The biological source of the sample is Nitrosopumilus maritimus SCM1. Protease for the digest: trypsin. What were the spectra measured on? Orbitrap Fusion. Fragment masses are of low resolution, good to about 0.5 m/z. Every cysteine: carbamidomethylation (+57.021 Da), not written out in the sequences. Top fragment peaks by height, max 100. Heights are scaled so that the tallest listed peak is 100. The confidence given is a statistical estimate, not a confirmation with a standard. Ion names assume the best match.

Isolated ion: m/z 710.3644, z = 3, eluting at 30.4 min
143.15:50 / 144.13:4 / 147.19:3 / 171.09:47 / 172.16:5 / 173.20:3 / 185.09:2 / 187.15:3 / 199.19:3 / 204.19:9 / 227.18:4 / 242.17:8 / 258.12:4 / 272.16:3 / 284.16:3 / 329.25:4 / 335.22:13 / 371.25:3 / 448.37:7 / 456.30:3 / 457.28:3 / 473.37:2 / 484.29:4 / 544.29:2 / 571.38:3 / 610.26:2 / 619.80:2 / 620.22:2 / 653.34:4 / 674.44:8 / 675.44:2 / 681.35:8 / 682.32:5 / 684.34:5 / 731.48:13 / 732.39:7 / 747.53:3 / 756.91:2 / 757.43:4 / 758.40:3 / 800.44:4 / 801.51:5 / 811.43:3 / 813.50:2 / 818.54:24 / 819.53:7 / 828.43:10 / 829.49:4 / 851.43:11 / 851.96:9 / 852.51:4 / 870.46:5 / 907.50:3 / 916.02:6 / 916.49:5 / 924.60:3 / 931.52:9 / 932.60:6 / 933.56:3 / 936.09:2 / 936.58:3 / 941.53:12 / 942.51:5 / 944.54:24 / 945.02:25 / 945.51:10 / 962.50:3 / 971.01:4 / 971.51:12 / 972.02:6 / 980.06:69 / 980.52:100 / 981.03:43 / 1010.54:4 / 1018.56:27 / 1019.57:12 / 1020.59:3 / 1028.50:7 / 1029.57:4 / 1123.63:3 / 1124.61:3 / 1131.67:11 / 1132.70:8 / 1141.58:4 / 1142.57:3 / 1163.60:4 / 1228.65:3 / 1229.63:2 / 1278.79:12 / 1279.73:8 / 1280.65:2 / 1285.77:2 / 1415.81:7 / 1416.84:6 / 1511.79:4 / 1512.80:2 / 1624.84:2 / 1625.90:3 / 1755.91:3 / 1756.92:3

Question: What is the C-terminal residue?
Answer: The residue is lysine (K).

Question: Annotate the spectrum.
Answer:
a2	143.15
y1	147.19
b2	171.09
y2-17	187.15
y2	204.19
b3	242.17
y3	335.22
y4	448.37
y6	674.44
y6 iso1	675.44
y7	731.48
y7 iso1	732.39
y8-18	800.44
y8	818.54
y8 iso1	819.53
b9 or y16^2+	851.43
y17^2+	916.02
y9	931.52
y9 iso1	932.60
y18^2+	944.54
y19^2+	980.06
y10	1018.56
y10 iso1	1019.57
y11	1131.67
y11 iso1	1132.70
y12	1278.79
y12 iso1	1279.73
y13	1415.81
y13 iso1	1416.84

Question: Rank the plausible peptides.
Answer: AVAGETNAHFISLSGPEIMGK - 99%

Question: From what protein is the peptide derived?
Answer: AAA family ATPase, CDC48 subfamily (Nmar_0011, A9A502), residues 230 to 250.

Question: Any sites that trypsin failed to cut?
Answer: No missed sites.

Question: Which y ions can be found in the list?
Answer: y1, y2, y3, y4, y6, y7, y8, y9, y10, y11, y12, y13, y17, y18 and y19.

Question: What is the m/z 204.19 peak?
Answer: The peak at m/z 204.19 comes from y2, that is, the last 2 residues (GK), charge 1+.